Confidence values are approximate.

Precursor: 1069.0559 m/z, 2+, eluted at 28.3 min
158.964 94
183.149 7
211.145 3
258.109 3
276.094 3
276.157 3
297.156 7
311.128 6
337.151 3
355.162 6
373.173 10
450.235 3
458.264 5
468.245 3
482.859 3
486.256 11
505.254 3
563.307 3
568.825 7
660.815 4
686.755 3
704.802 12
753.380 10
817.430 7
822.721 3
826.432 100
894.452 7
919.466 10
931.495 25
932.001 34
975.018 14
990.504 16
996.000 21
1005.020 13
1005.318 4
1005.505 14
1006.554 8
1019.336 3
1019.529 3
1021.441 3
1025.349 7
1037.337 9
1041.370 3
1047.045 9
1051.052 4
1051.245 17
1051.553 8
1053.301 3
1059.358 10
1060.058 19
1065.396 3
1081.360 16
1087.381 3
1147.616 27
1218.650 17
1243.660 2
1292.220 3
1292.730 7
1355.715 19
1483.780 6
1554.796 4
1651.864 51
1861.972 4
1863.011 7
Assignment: TSSPIPAQHAPRPYASSLEK
Chance of being right: 0.99
PTMs: none
Elemental formula: C94H149N27O30
Theoretical neutral mass: 2136.0964 Da
Mass error: +0.4 ppm
Backbone bonds with an ion: 12 of 19
Protein's organism: Homo sapiens
Measured neutral mass: 2136.097 Da
Peak assignments:
158.964 94 unknown
183.149 7 int. PI-CO
211.145 3 int. PI
258.109 3 b3-H2O
276.094 3 unknown
276.157 3 y2
297.156 7 int. PAQ
311.128 6 unknown
337.151 3 unknown
355.162 6 b4-H2O
373.173 10 b4
450.235 3 unknown
458.264 5 y4-H2O
468.245 3 b5-H2O
482.859 3 unknown
486.256 11 b5
505.254 3 int. PAQHA
563.307 3 y5
568.825 7 unknown
660.815 4 unknown
686.755 3 unknown
704.802 12 unknown
753.380 10 unknown
817.430 7 y15-H2O++
822.721 3 unknown
826.432 100 y15++
894.452 7 y8
919.466 10 b9
931.495 25 b18++
932.001 34 b18++ isotope
975.018 14 y18++
990.504 16 b10
996.000 21 b19++
1005.020 13 unknown
1005.318 4 unknown
1005.505 14 unknown
1006.554 8 unknown
1019.336 3 unknown
1019.529 3 unknown
1021.441 3 unknown
1025.349 7 unknown
1037.337 9 unknown
1041.370 3 unknown
1047.045 9 unknown
1051.052 4 unknown
1051.245 17 unknown
1051.553 8 unknown
1053.301 3 unknown
1059.358 10 unknown
1060.058 19 parent-H2O++
1065.396 3 unknown
1081.360 16 unknown
1087.381 3 unknown
1147.616 27 y10
1218.650 17 y11
1243.660 2 b12
1292.220 3 unknown
1292.730 7 unknown
1355.715 19 y12
1483.780 6 y13
1554.796 4 y14
1651.864 51 y15
1861.972 4 b18
1863.011 7 unknown

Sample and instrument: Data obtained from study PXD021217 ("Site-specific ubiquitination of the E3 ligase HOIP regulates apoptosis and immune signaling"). Species sampled: Homo sapiens. Sample conditions: strain: HEK293T; material: cells; extract: GST-linear TUBE pulldown, in-gel tryptic digest. The proteins had been digested by trypsin. The mass spectrometer used was Q Exactive, with HCD as the fragmentation method.